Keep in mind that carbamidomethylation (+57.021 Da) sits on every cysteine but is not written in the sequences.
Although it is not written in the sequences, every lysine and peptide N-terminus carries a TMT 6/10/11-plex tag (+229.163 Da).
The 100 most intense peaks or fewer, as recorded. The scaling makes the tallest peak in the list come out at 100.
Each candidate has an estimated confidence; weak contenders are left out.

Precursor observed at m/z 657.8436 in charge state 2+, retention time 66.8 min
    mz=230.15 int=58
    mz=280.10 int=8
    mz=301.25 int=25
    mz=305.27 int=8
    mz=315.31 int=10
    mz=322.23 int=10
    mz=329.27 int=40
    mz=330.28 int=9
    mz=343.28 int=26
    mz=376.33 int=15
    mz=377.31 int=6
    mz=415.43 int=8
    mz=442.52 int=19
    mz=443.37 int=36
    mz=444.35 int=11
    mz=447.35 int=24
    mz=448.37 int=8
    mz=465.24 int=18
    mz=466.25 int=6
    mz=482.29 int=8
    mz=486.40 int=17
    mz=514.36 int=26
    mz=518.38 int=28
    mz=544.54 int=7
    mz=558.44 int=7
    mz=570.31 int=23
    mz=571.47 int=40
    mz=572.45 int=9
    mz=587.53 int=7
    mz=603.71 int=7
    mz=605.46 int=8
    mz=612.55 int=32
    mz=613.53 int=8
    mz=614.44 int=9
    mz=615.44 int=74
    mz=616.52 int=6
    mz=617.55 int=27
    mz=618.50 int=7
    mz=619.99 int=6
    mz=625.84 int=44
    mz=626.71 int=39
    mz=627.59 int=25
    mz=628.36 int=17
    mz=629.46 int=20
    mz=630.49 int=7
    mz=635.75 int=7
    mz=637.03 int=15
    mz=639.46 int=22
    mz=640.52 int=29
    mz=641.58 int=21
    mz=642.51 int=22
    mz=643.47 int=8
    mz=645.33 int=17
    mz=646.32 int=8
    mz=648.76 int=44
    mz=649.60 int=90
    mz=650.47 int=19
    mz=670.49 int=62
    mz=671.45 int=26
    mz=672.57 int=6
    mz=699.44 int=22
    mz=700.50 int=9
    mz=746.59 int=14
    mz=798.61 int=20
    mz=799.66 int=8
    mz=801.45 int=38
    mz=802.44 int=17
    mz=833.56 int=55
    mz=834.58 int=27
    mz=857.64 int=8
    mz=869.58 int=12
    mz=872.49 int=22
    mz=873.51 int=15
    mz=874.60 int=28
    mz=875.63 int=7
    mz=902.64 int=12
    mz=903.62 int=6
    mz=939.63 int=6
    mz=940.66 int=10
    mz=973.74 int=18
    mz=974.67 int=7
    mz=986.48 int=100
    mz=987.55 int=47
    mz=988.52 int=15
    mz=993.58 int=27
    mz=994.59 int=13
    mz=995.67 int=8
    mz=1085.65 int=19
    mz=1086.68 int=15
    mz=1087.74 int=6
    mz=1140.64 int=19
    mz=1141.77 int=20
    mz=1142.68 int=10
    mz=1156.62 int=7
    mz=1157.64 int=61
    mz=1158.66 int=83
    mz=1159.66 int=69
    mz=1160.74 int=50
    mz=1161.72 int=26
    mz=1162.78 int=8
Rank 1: VNAGVYCFR [99%]
Modifications: only the fixed ones; Theoretical neutral mass: 1313.6753 Da; Precursor mass error: -2.0 ppm; Matched intensity: 37%; Cleavages seen: 8 of 8; Organism: Synechococcus elongatus; Neutral mass: 1313.673 Da; Order not fixed by the main ion series: none
Peaks accounted for:
ion	m/z
a1	301.25
y2-NH3	305.27
y2	322.23
b1	329.27
a2	415.43
b2	443.37
b2+i	444.35
y3-NH3	465.24
y3-NH3+i	466.25
y3	482.29
a3	486.40
b3	514.36
b4	571.47
b4+i	572.45
a5	642.51
y4	645.33
y4+i	646.32
p-H2O^2	648.76
b5	670.49
b5+i	671.45
y6	801.45
y6+i	802.44
b6	833.56
b6+i	834.58
y7	872.49
y7+i	873.51
y8	986.48
y8+i	987.55
b7	993.58
b7+i	994.59
b8	1140.64

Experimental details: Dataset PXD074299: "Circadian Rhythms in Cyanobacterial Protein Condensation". Organism of origin: Synechococcus elongatus PCC 7942 = FACHB-805. Experimental condition: strain: PCC 7942; time: dusk; extract: insoluble pellet fraction. The proteins had been digested by trypsin. The mass spectrometer used was Orbitrap Fusion Lumos, with CID as the fragmentation method. Expect fragment mass errors of up to 0.5 m/z.